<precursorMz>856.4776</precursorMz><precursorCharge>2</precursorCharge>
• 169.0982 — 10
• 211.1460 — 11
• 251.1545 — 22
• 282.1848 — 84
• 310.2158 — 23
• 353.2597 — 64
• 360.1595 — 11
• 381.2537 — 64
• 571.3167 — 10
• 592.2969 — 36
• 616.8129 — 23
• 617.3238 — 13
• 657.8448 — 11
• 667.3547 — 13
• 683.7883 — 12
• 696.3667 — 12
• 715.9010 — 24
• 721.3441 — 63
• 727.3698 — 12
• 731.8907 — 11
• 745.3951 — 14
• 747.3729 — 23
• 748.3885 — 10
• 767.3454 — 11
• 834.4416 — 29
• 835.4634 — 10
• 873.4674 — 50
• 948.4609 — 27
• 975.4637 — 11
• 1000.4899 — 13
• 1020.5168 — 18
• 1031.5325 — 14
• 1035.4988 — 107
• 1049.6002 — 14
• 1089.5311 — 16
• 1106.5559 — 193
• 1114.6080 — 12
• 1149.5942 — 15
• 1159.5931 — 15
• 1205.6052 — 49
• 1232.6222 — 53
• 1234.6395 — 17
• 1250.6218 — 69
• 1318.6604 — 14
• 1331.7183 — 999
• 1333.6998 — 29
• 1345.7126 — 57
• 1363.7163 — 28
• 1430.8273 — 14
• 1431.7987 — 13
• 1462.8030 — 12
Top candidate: APLVPQGSQVVNSLFR
Conf.: highly likely
Could also be: nothing close
Modified residues: none
Molecular formula: C77H126N22O22
Monoisotopic mass: 1710.9417 Da
Precursor error: -0.6 ppm
Explained intensity: 53%
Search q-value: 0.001
From protein: Inositol-3-phosphate synthase (Inos, O97477)
Protein positions: 472-487
Species: Drosophila melanogaster
Measured neutral mass: 1710.941 Da
Peaks accounted for:
b2+	169.0982
int. PL	211.1460
b3+	282.1848
int. PLV	310.2158
a4+	353.2597
b4+	381.2537
y12-NH3++	657.8448
y13++	715.9010
y9+	1049.6002
y11+	1234.6395
y12+	1331.7183
Probable co-eluting peptide: HLPPNSVQFETLVASNIEGC[Carbamidomethyl]VTR, charge 3, m/z 856.77; its peaks: b2+ 251.1545, y5+ 592.2969, b8+ 873.4674, y8+ 948.4609, y9+ 1035.4988, y11+ 1205.6052, b11+ 1250.6218, b12+ 1363.7163

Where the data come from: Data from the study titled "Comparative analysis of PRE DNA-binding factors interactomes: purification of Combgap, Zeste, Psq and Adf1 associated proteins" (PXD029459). The analysed material came from Drosophila melanogaster. Conditions of this sample: strain: S2 cells; material: nuclear extract; extract: immunoprecipitation eluate. Enzymatic digestion was performed using trypsin. The mass spectrometer was Orbitrap Fusion Lumos.